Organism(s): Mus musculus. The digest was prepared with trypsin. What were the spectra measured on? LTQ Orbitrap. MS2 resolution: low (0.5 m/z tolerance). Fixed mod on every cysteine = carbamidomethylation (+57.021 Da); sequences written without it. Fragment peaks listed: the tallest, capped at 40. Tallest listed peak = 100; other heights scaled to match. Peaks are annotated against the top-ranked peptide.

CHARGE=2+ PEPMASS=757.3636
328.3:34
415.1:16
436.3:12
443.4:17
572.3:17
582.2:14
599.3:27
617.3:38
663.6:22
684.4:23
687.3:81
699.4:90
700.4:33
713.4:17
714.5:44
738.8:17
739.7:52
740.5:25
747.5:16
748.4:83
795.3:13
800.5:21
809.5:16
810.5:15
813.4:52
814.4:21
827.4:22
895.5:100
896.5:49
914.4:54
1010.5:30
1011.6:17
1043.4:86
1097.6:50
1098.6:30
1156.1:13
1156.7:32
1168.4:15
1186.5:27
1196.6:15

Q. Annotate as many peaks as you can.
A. y2 +FR(+6.02) = 328.3, y4 +ED = 572.3, y5 +D = 687.3, y6 +I = 800.5, y7 +N = 914.4, y8 +E = 1043.4, y9 +I = 1156.7, b7 = 714.5, b8 +I = 827.4, b11 +DED = 1186.5, y11-18^2+ = 684.4, b6-18 = 582.2, b8-18 = 809.5, b11-18 = 1168.4, y3 or a5 = 443.4, parent-18^2+ = 748.4

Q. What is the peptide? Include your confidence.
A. AGTQIENIDEDFR(+6.02), secure

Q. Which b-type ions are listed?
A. b7, b8 and b11.

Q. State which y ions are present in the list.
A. y2, y4, y5, y6, y7, y8 and y9.

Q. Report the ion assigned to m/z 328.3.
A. The peak at m/z 328.3 belongs to y2, i.e. the last 2 residues (FR), charge 1+.